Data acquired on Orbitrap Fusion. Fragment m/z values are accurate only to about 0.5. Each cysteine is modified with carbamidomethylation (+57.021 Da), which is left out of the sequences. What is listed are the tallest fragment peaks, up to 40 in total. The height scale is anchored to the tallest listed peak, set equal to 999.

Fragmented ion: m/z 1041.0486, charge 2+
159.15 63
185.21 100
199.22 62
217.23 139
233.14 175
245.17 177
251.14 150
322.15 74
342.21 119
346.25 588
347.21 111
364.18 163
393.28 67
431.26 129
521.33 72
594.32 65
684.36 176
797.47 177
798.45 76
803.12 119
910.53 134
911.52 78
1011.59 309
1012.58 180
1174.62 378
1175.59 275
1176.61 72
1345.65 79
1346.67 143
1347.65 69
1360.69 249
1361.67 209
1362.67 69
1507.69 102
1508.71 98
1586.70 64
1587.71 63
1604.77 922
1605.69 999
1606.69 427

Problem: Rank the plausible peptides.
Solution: YSLLPFWYTLLYQAHR(+10) (confident)

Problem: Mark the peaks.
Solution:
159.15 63 W immonium
185.21 100 y1
199.22 62 ?
217.23 139 ?
233.14 175 b2-H2O
245.17 177 ?
251.14 150 b2
322.15 74 y2
342.21 119 ?
346.25 588 b3-H2O
347.21 111 ?
364.18 163 b3
393.28 67 y3
431.26 129 ?
521.33 72 y4
594.32 65 ?
684.36 176 y5
797.47 177 y6
798.45 76 y6 isotope
803.12 119 y12++
910.53 134 y7
911.52 78 y7 isotope
1011.59 309 y8
1012.58 180 y8 isotope
1174.62 378 y9
1175.59 275 y9 isotope
1176.61 72 ?
1345.65 79 ?
1346.67 143 ?
1347.65 69 ?
1360.69 249 y10
1361.67 209 y10 isotope
1362.67 69 ?
1507.69 102 y11
1508.71 98 y11 isotope
1586.70 64 y12-H2O
1587.71 63 ?
1604.77 922 y12
1605.69 999 y12 isotope
1606.69 427 ?

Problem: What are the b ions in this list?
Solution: b2 and b3.

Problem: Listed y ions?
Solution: y1, y2, y3, y4, y5, y6, y7, y8, y9, y10, y11 and y12.